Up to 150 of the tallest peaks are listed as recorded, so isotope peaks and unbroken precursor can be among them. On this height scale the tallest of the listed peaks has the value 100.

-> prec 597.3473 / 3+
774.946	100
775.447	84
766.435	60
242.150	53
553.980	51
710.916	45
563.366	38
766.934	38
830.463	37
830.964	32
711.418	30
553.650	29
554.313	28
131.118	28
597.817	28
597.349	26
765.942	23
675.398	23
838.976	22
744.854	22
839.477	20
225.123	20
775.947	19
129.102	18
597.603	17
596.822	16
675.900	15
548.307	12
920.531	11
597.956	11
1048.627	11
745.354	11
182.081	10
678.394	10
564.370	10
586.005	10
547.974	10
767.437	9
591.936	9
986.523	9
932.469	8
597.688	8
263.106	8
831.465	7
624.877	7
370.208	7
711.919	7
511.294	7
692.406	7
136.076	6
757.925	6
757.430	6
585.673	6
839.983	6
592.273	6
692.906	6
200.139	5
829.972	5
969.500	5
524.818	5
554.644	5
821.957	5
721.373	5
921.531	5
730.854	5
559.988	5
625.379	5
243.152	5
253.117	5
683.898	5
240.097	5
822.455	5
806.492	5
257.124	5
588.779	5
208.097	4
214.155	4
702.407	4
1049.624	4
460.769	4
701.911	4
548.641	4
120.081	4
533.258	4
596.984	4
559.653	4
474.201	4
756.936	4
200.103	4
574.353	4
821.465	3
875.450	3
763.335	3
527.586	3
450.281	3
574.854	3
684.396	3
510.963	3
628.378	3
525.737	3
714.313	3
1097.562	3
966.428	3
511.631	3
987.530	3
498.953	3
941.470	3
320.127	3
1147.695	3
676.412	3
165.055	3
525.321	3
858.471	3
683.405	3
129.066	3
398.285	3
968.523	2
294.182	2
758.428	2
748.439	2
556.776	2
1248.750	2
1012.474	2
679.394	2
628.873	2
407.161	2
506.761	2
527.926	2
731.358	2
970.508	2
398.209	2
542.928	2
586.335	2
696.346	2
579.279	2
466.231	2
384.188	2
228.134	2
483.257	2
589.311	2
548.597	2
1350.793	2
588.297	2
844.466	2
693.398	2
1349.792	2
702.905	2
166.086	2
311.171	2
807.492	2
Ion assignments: 774.946 -> y13(2+) | 775.447 -> y13(2+) 13C | 766.435 -> y13-NH3(2+) | 242.150 -> b2 | 710.916 -> y12(2+) | 563.366 -> y4 | 766.934 -> y13-NH3(2+) 13C | 830.463 -> y14-NH3(2+) | 830.964 -> y14-NH3(2+) 13C | 711.418 -> y12(2+) 13C | 597.349 -> prec(3+) | 765.942 -> y13-H2O(2+) | 675.398 -> y11(2+) | 838.976 -> y14(2+) | 839.477 -> y14(2+) 13C | 225.123 -> b2-NH3 | 775.947 -> y13(2+) 13C2 | 675.900 -> y11(2+) 13C | 548.307 -> b10-NH3(2+) | 920.531 -> y7 | 1048.627 -> y8 | 678.394 -> y5 | 564.370 -> y4 13C | 767.437 -> y13-NH3(2+) 13C2 | 597.688 -> prec(3+) 13C | 831.465 -> y14-NH3(2+) 13C2 | 624.877 -> y10(2+) | 370.208 -> b3 | 711.919 -> y12(2+) 13C2 | 839.983 -> y14(2+) 13C2 | 829.972 -> y14-H2O(2+) | 524.818 -> y8(2+) | 921.531 -> y7 13C | 559.988 -> y14(3+) 13C | 625.379 -> y10(2+) 13C | 243.152 -> b2 13C | 806.492 -> y6 | 257.124 -> internal-QQ | 214.155 -> a2 | 702.407 -> y12-NH3(2+) | 1049.624 -> y8 13C | 460.769 -> y7(2+) | 701.911 -> y12-H2O(2+) | 120.081 -> immonium F | 559.653 -> y14(3+) | 200.103 -> internal-QA | 574.353 -> y9(2+) | 450.281 -> y3 | 574.854 -> y9(2+) 13C | 1147.695 -> y9 | 525.321 -> y8(2+) 13C | 398.285 -> internal-IRK | 294.182 -> y2 | 1248.750 -> y10 | 679.394 -> y5 13C | 1350.793 -> y11 13C | 1349.792 -> y11 | 702.905 -> y12-NH3(2+) 13C | 166.086 -> y1 | 807.492 -> y6 13C
ID: IQQATTVKNKDIRKF - very high, 99%
PTMs: none
Calculated mass: 1789.0210 Da
Mass error: -0.5 ppm
Backbone bonds with an ion: 14 of 14
Source protein: Large ribosomal subunit protein uL6 (RPL9, P32969)
Protein positions: 161-175
Precursor neutral mass: 1789.020 Da

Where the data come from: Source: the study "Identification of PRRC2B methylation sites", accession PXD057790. The sample material stems from Homo sapiens. The study asks whether arginines in the RG-rich regions of the human RNA-binding protein PRRC2B are methylated. HA-tagged PRRC2B was immunoprecipitated from transfected HEK 293T cells, digested with chymotrypsin and analysed by LC-MS/MS to map methylated arginines. The sample: strain: HEK 293T; extract: chymotrypsin digest. Enzymatic digestion was performed using chymotrypsin. Acquisition: HCD on Q Exactive.